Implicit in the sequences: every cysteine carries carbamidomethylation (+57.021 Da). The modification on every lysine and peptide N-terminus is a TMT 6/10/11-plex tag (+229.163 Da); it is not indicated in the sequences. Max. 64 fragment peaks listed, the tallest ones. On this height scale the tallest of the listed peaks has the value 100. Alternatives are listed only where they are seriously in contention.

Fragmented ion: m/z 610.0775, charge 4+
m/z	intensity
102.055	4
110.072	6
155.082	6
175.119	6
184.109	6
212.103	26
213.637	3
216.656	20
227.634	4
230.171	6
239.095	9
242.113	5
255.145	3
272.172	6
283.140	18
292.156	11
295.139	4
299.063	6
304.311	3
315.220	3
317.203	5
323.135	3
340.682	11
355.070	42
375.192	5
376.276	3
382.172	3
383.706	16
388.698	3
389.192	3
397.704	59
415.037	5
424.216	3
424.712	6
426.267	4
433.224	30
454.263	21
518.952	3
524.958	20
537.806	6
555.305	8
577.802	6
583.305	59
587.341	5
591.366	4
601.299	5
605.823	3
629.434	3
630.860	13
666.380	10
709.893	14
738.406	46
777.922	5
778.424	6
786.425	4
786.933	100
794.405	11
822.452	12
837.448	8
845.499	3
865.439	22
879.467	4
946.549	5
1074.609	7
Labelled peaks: Imm-E = 102.055; Imm-H = 110.072; int PG = 155.082; y1 = 175.119; int PN-CO = 184.109; int PN = 212.103; b2++ = 227.634; intact tag = 230.171; int PGS = 242.113; y2-NH3 = 255.145; y2 = 272.172; int PNA = 283.140; b3++ = 292.156; y3++ = 315.220; b1 = 317.203; b4++ = 340.682; b5-H2O++ = 388.698; b5-NH3++ = 389.192; b5++ = 397.704; b6-H2O++ = 424.216; b6-NH3++ = 424.712; a2 = 426.267; b6++ = 433.224; b2 = 454.263; y13+++ = 524.958; y7++ = 537.806; a3 = 555.305; b3 = 583.305; y8++ = 587.341; p-NH3++++ = 605.823; y3 = 629.434; y9++ = 630.860; y10++ = 666.380; y11++ = 709.893; y12++ = 738.406; y13-H2O++ = 777.922; y13-NH3++ = 778.424; y13++ = 786.933; b5 = 794.405; y14++ = 822.452; a6 = 837.448; y5 = 845.499; b6 = 865.439; y15++ = 879.467; y6 = 946.549; y7 = 1074.609
First choice: SHEPNAPGSASVQTSEKPR
P(correct): 99%
Modified residues: only the fixed ones | Chemical formula: C97[13C]8H171N29[15N]2O35 | Monoisotopic mass: 2436.2763 Da | Precursor mass error: +1.9 ppm | Explained intensity: 81% | Protein: Mitotic deacetylase associated SANT domain protein (Mideas, D4ACA6) | Organism: Rattus norvegicus

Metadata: In terms of species, the sample is from Rattus norvegicus. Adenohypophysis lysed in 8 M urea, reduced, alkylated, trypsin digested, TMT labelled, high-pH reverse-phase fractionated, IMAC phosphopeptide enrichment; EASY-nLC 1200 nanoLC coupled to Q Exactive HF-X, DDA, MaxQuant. The sample: material: adenohypophysis; multiplexed conditions: negative control and GnRH (gonadorelin) treated. The digest was prepared with trypsin. Method used for fragmentation: HCD.